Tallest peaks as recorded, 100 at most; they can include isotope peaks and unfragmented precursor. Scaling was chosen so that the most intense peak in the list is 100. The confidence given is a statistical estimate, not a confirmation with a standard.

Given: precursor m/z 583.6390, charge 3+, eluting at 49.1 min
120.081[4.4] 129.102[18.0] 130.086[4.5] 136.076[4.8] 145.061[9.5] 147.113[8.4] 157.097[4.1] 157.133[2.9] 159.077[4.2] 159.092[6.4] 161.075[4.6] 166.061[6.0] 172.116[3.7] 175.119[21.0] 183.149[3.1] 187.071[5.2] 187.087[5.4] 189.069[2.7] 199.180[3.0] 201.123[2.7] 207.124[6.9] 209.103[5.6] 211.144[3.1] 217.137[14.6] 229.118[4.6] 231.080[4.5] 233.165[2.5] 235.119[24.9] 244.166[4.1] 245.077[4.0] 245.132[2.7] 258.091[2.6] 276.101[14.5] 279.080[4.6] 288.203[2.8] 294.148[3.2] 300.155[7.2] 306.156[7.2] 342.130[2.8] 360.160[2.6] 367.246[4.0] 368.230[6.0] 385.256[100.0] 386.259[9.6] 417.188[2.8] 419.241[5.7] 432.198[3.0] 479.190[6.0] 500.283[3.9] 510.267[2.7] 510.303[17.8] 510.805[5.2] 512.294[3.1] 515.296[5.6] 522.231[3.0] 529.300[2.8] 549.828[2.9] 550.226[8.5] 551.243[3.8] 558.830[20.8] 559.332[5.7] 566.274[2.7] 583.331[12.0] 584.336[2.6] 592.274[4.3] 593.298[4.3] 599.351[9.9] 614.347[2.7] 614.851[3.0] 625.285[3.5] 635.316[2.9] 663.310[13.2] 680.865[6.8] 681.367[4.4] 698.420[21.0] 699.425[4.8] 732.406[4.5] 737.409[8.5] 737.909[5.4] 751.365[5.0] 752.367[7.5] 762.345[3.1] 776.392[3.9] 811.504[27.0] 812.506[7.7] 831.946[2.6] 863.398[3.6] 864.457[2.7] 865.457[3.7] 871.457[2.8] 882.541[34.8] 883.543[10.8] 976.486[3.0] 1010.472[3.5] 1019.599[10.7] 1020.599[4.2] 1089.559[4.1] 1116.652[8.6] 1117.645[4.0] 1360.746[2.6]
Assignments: 145.061 -> b2 | 161.075 -> internal GM-CO | 175.119 -> y1 | 183.149 -> internal PL-CO | 189.069 -> internal GM | 201.123 -> internal ID-CO | 207.124 -> internal PH-CO | 209.103 -> internal HA | 211.144 -> internal PL | 217.137 -> internal MI-CO | 229.118 -> internal ID | 235.119 -> internal PH | 245.077 -> internal DE | 245.132 -> internal MI | 258.091 -> b3-H2O | 276.101 -> b3 | 288.203 -> y2 | 306.156 -> internal PHA | 342.130 -> internal DEP | 360.160 -> internal MID | 367.246 -> y3-H2O | 368.230 -> y3-NH3 | 385.256 -> y3 | 386.259 -> y3 iso1 | 419.241 -> internal PHAI | 479.190 -> internal DEPH | 500.283 -> y4 | 510.303 -> y9(2+) | 510.805 -> y9(2+) iso1 | 549.828 -> y10-H2O(2+) | 558.830 -> y10(2+) | 559.332 -> y10(2+) iso1 | 599.351 -> y5 | 614.347 -> y11-H2O(2+) | 614.851 -> y11-H2O(2+) iso1 | 680.865 -> y12(2+) | 681.367 -> y12(2+) iso1 | 698.420 -> y6 | 699.425 -> y6 iso1 | 737.409 -> y13(2+) | 737.909 -> y13(2+) iso1 | 811.504 -> y7 | 812.506 -> y7 iso1 | 882.541 -> y8 | 883.543 -> y8 iso1 | 1019.599 -> y9 | 1020.599 -> y9 iso1 | 1116.652 -> y10
Peptide: SGMIDEPHAIVVDPLR, 0.99
Monoisotopic mass: 1747.8927 Da
Bonds covered: 13 of 15
Protein match: Prolow-density lipoprotein receptor-related protein 1 (LRP1, Q07954)
Observed mass: 1747.895 Da
Residues the ladder does not order: S1-G2, D5-E6

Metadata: Species of origin: Homo sapiens. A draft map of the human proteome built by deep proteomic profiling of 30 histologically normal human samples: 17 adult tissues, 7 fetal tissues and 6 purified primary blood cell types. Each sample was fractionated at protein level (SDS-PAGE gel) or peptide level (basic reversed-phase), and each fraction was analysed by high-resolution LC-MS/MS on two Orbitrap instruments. Experimental condition: clinical group: histologically normal; time: adult; material: monocytes; extract: basic reversed-phase peptide fractionation; method: basic reversed-phase fractionation, LTQ Orbitrap Elite; fraction: 08. The fragmentation method was HCD.